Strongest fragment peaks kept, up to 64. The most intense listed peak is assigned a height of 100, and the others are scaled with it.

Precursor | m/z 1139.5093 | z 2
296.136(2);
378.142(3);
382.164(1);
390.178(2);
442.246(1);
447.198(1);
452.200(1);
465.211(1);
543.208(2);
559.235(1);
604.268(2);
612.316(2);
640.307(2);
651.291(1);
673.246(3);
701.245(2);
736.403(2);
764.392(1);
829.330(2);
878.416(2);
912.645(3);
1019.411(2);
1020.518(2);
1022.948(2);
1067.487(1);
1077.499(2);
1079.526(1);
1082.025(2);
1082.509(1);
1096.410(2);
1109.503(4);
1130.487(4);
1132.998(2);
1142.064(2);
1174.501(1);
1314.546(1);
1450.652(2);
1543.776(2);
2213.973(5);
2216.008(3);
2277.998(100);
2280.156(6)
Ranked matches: {"M(ox)MVYC(cam)KPSGEWEISVSC(cam)AK": "about even", "MM(ox)VYC(cam)KPSGEWEISVSC(cam)AK": "less likely"}
The fragments leave the site open.
Neutral mass: 2277.004 Da
Fragment matches under the best match: y4 (465.211); y7 (764.392); y9 (1079.526); b5 (701.245); b6 (829.330); y4-H2O (447.198); a5 (673.246); prec-H2O^2+ (1130.487); prec (2277.998)

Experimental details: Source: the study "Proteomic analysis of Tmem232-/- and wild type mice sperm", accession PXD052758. The sample was prepared from Mus musculus. Digested with trypsin. Analysis was carried out on timsTOF Pro. Note that fragments of known charge are reported as if singly charged.